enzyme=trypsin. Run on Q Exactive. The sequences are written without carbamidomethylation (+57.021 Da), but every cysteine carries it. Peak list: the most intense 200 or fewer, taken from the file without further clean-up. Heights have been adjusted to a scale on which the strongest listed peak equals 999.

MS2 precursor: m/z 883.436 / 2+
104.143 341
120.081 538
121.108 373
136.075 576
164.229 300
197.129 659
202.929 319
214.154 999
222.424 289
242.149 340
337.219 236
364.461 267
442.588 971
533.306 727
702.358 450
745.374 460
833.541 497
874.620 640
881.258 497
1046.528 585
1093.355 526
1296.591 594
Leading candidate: QLIDYSTEAPDASLSR
Certainty: 90%
Other possibilities: none close
Mods: none
Molecular formula: C75H120N20O29
Calculated mass: 1764.8530 Da
Observed mass: 1764.857 Da
Order not fixed by the main ion series: Q1-L2, I3-D4, Y5-S6, T7-A9, P10-D11, A12-R16
Peak assignments: 533.306: y5, 745.374: y7, 1046.528: y10, 1296.591: y12, 242.149: b2, 337.219: b3-H2O, 702.358: b6-H2O, 214.154: a2, 136.075: immonium Y